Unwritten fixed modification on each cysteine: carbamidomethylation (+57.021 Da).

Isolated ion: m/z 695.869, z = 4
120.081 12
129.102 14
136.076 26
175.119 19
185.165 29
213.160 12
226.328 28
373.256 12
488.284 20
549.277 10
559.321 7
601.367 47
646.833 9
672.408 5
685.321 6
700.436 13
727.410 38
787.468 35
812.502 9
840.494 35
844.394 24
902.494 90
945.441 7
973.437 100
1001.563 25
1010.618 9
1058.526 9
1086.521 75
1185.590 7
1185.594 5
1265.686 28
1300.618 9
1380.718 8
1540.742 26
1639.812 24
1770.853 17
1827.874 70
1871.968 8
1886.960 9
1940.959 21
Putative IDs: {"ERVLTQLLGMVCDVRPQVHPNYR": "90%"}
Elemental formula: C120H198N38O34S2 | Theoretical neutral mass: 2779.4374 Da | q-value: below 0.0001 | Measured neutral mass: 2779.447 Da | Residues whose order the peaks leave open: E1-Q6, V14-H19, P20-Y22
Annotation:
imm Y 136.076
y1 175.119
y4 549.277
b6 727.410
a7 812.502
b7 840.494
y10 1265.686
y11 1380.718
y12 1540.742
y13 1639.812
y14 1770.853
y15 1827.874
y16 1940.959

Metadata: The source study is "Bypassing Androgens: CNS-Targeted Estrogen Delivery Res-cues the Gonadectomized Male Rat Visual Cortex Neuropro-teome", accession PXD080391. Derived from Rattus norvegicus. Visual cortex homogenized in 8 M urea, reduced, alkylated, trypsin digested, C18 cleanup; nanoLC on PepMap Neo C18 with Orbitrap Exploris 480, positive mode, DDA (90 min gradient) and DIA (60 min, variable 8 m/z windows). Recorded for this sample: strain: Brown Norway; material: visual cortex. Proteins were subjected to digestion with trypsin. The instrument used was Orbitrap Exploris 480.